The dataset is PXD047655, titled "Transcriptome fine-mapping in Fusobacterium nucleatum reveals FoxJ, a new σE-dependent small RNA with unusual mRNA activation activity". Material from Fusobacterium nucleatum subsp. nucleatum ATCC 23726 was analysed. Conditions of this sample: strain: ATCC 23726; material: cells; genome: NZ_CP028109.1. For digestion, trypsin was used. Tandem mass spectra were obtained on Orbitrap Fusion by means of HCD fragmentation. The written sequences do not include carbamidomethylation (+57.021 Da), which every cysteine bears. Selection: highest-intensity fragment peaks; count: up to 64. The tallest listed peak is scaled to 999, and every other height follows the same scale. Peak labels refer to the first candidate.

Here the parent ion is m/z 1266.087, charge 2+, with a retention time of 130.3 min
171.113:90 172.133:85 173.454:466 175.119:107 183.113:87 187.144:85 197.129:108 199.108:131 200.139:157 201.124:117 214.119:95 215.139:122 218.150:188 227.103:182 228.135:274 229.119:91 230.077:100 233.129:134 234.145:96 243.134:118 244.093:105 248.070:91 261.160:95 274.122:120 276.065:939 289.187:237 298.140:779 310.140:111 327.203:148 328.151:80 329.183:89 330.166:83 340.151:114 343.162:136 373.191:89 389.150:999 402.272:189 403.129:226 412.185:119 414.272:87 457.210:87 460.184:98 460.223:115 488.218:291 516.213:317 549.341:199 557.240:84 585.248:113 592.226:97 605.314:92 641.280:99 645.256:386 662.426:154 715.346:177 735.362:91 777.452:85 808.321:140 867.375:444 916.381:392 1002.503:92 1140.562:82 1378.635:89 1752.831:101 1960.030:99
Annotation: 218.150 y2 +AK | 289.187 y3 +A | 402.272 y4 +L | 549.341 y5 +F | 662.426 y6 +L | 777.452 y7 +D | 276.065 b2 +DC | 389.150 b3 +L | 488.218 b4 +V | 715.346 b6 +NI | 200.139 y2-H2O | 201.124 y2-NH3 | 1378.635 y12-CH4SO | 1752.831 y16-CH4SO | 248.070 a2 | 460.223 a4 | 228.135 int. IGG | 327.203 int. LVN | 373.191 int. CLV
Hits:
  DCLVNIGGFLCM[Oxidation]NDEDLFLAAK (probable, 90%)
Cleavages seen: 10 of 21; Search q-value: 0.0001; Protein: Tyrosine phenol-lyase (tpl, Q8RHM6); Protein positions: 261-282; Species: Fusobacterium nucleatum; Order not fixed by the main ion series: D1-C2, N5-I6, G7-E15, A21-K22